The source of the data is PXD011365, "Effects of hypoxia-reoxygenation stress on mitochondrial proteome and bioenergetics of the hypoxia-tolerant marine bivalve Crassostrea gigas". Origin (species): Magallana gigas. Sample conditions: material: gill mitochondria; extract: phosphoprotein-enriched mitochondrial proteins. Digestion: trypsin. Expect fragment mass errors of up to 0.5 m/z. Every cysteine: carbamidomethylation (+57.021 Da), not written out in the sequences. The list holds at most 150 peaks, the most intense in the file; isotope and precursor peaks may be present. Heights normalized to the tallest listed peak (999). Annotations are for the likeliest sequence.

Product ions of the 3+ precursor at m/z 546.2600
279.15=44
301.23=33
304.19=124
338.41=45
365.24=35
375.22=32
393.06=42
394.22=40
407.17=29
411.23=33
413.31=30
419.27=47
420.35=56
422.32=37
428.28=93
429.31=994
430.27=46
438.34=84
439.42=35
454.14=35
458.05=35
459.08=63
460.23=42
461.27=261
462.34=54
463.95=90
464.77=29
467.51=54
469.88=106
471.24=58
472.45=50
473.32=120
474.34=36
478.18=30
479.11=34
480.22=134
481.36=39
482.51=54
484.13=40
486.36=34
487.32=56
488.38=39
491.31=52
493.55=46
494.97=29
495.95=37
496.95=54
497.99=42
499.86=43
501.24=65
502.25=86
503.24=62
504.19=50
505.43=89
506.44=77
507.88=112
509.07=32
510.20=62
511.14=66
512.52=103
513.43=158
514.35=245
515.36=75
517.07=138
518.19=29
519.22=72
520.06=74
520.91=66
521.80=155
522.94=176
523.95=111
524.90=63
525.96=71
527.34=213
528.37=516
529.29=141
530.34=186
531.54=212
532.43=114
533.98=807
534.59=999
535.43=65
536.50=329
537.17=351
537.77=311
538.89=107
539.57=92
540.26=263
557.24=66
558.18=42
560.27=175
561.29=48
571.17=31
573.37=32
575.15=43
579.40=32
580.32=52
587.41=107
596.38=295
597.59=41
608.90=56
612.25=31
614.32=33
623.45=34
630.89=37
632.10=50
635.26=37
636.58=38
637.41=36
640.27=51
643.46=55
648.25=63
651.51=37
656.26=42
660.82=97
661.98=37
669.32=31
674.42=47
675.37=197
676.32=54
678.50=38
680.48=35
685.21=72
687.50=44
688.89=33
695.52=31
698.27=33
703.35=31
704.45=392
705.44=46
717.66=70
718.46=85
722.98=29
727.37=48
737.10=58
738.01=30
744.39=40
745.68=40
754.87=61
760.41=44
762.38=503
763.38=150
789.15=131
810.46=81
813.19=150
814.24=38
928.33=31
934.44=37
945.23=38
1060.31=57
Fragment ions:
* 461.27 = y4
* 560.27 = y5
* 675.37 = y6
* 762.38 = y7
* 934.44 = y9
* 596.38 = y11(2+)
* 660.82 = y12(2+)
* 704.45 = y13(2+)
* 575.15 = b5
* 703.35 = b6
* 760.41 = b7
* 438.34 = b8(2+)
* 539.57 = b10(2+)
* 522.94 = y10-H2O(2+)
* 530.34 = b10-H2O(2+)
* 540.26 = parent-H2O(3+)
* 462.34 = y4+i
* 561.29 = y5+i
* 676.32 = y6+i
* 763.38 = y7+i
Proposed sequence: QTSEEKGDSDVSQVK
Match confidence: very high, 99%
Other contenders: -
Calculated mass: 1635.7588 Da
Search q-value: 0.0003
Precursor neutral mass: 1635.758 Da